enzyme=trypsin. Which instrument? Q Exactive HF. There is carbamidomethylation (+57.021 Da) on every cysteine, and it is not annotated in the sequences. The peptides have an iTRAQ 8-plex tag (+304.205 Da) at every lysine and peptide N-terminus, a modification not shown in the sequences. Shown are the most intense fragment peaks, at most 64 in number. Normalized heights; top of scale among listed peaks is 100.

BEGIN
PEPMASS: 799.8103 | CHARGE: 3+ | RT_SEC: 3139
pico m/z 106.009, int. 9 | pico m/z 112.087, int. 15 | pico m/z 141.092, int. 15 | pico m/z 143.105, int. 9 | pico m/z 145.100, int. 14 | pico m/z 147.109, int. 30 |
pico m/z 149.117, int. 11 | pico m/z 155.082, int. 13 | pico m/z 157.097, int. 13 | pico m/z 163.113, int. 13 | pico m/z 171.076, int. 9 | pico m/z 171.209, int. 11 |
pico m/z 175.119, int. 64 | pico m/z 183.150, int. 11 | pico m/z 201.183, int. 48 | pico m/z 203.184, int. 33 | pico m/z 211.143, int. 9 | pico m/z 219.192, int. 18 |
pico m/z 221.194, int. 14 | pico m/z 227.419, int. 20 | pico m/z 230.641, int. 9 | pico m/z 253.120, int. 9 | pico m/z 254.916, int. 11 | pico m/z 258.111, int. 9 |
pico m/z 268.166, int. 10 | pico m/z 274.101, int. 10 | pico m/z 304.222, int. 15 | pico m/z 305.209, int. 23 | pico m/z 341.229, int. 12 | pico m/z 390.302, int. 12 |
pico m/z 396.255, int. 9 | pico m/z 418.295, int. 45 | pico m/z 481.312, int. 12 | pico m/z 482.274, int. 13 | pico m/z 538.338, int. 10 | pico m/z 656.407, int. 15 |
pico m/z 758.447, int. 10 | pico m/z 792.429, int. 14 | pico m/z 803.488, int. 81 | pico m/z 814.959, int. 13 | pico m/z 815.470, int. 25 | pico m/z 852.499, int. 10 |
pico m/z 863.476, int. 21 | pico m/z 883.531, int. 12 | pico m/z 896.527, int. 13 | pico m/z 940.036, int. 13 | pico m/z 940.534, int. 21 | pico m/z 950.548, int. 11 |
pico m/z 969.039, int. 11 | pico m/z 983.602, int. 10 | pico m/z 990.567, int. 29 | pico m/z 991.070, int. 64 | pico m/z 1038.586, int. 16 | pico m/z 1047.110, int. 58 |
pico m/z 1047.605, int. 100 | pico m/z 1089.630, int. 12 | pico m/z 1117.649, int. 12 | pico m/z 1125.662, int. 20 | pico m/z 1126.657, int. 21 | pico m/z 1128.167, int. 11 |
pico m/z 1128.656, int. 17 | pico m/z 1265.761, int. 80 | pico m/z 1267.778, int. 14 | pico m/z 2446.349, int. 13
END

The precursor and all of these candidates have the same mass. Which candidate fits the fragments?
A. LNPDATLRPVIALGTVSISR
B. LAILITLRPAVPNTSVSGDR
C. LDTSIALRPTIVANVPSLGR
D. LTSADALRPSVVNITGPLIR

D, that is, LTSADALRPSVVNITGPLIR. A count of matched b and y ions gives 4 for A, 3 for B, 5 for C and 13 for D.

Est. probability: 0.99
Fragment ions:
175.119 y1
656.407 y6
883.531 y8
1265.761 y12
803.488 y15^2
896.527 y17^2
940.036 y18^2
990.567 y19^2
418.295 b1
792.429 b5
863.476 b6
814.959 b13^2
950.548 b16^2
481.312 y4-NH3
538.338 y5-NH3
852.499 y16-NH3^2
1047.110 b18-NH3^2
390.302 a1
268.166 int. GPL
274.101 int. SAD
341.229 int. ALR
112.087 imm(R-NH3)
940.534 y18^2 isotope
991.070 y19^2 isotope
1047.605 b18-NH3^2 isotope